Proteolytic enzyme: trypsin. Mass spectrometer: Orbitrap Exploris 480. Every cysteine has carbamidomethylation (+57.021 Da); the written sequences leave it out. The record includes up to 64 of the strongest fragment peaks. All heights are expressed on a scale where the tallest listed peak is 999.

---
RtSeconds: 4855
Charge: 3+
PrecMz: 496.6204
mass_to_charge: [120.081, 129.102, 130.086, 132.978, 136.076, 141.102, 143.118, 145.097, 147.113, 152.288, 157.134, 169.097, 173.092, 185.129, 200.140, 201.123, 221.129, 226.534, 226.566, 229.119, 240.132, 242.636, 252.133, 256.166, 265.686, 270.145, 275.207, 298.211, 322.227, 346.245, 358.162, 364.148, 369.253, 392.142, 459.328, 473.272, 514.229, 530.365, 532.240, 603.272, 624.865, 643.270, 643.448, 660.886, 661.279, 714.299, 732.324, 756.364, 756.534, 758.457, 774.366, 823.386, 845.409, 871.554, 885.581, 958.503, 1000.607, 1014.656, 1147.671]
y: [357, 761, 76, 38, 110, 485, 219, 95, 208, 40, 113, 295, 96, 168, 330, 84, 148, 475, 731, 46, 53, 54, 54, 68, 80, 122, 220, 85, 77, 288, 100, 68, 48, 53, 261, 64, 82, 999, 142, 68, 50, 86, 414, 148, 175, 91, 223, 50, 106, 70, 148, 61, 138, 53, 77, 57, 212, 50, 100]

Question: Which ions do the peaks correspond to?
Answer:
  147.113 y_1 +K
  275.207 y_2 +K
  346.245 y_3 +A
  459.328 y_4 +L
  530.365 y_5 +A
  265.686 y_5 2+
  643.448 y_6 +I
  322.227 y_6 2+
  756.534 y_7 +L
  885.581 y_8 +E
  1000.607 y_9 +D
  1147.671 y_10 +F
  624.865 y_11 2+ +T
  169.097 b_2 +AP
  240.132 b_3 +A
  603.272 b_6 +TFD
  732.324 b_7 +E
  845.409 b_8 +L
  129.102 y_1-H2O
  130.086 y_1-NH3
  714.299 b_7-H2O
  141.102 a_2
  145.097 int AT-CO
  157.134 int IA-CO
  173.092 int AT
  185.129 int IA
  200.140 int AK
  252.133 int PAT-H2O
  256.166 int ALA
  270.145 int PAT
  298.211 int LIA
  358.162 int DEL
  364.148 int TFD
  392.142 int FDE
  532.240 int PATFD
  661.279 int PATFDE
  120.081 immonium F

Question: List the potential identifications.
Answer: APATFDELIALAKK
Reliability: 99%

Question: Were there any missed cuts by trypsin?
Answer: 1, namely after K13.

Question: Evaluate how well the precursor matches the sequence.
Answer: The error is -0.1 ppm, given a calculated m/z of 496.6205.

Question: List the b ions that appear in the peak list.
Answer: b2, b3, b6, b7 and b8.

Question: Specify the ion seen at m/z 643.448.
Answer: The ion at m/z 643.448 is y_6, corresponding to the last 6 residues (IALAKK), charge 1+.